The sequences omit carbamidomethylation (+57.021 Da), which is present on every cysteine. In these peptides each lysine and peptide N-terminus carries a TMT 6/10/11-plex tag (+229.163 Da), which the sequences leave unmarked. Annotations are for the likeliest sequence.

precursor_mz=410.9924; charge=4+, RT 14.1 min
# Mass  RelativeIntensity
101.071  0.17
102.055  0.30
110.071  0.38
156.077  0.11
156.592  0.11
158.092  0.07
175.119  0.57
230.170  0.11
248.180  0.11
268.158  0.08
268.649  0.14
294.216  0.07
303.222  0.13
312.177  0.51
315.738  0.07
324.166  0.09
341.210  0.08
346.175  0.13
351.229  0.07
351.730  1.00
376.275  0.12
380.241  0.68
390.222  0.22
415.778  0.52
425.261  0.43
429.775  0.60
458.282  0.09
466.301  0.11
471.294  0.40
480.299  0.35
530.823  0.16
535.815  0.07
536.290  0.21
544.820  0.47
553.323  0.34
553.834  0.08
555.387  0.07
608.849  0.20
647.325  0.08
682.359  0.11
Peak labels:
175.12	y1 +R
312.18	y2 +H
156.59	y2++
425.26	y3 +L
553.32	y4 +Q
682.36	y5 +E
294.22	b1++ +K
351.73	b2++ +N(deam)
380.24	b3++ +G
429.78	b4++ +V
480.30	b5++ +T
544.82	b6++ +E
608.85	b7++ +Q
158.09	y1-NH3
536.29	y4-NH3
268.65	y4-NH3++
471.29	b5-H2O++
535.82	b6-H2O++
101.07	imm. Q
102.06	imm. E
110.07	imm. H
230.17	whole tag
Candidate peptides: {"KN(deam)GVTEQLHR": "very strong"}
Modifications: deamidation on N2 | Elemental formula: C65[13C]8H123N19[15N]2O21 | Share of listed intensity explained: 76% | Backbone bonds with an ion: 9 of 9 | Neutral mass: 1639.940 Da | Order not fixed by the main ion series: none

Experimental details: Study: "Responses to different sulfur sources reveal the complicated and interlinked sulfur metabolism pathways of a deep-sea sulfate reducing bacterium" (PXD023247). Source species: Oceanidesulfovibrio marinus. Recorded for this sample: run type: fraction series; strain: CS1; material: cells. The enzyme used for digestion was trypsin. Spectra from Q Exactive Plus, fragmentation method HCD.